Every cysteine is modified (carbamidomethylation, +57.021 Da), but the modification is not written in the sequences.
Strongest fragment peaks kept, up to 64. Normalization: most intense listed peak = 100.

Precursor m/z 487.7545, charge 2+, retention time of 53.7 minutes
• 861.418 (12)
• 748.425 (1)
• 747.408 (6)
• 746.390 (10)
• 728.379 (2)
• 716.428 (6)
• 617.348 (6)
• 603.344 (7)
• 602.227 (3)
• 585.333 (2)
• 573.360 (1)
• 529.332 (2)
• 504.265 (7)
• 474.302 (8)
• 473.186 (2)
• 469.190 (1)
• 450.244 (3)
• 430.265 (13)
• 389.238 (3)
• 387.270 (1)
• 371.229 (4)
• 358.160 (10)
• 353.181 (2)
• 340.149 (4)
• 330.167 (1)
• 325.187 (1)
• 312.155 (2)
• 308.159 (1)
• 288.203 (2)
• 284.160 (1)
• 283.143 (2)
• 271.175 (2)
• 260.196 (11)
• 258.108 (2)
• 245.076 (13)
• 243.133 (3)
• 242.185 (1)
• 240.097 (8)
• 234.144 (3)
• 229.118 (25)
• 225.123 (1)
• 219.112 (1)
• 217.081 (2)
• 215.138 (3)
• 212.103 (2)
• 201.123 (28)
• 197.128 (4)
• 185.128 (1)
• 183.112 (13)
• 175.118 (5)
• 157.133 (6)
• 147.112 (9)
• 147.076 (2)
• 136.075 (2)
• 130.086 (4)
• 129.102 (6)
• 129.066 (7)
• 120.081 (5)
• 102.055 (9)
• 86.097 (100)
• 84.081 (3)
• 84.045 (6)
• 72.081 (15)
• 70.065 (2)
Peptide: LDELDEIK (tentative, 50%); alternatively IDELDELK (tentative, 50%)
Leucine and isoleucine cannot be told apart here.
Measured neutral mass: 973.494 Da
Identified fragments under the best match: 86.097 imm. L/I | 201.123 a2 | 229.118 b2 | 245.076 internal DE | 861.418 y7 | 260.196 y2 | 358.160 b3 | 746.390 y6 | 147.112 y1 | 102.055 imm. E | 504.265 y4 | 617.348 y5 | 84.045 imm. E-H2O | 129.102 y1-H2O | 130.086 y1-NH3 | 371.229 y3-H2O | 340.149 b3-H2O | 243.133 internal EL | 389.238 y3 | 84.081 imm. K-NH3 | 215.138 internal EL-CO | 728.379 y6-H2O | 473.186 internal DELD | 217.081 internal DE-CO | 225.123 internal EL-H2O | 330.167 a3 | 242.185 y2-H2O

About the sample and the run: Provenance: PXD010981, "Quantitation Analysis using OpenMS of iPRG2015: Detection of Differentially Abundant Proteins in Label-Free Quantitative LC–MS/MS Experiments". Material from Saccharomyces cerevisiae was analysed. Recorded for this sample: strain: S288c (ATCC 204508); material: tryptic digest of whole cells with spiked-in protein digests; spike-in mixture: sample 1. Digestion enzyme: trypsin. Tandem mass spectra were obtained on Q Exactive by means of HCD fragmentation.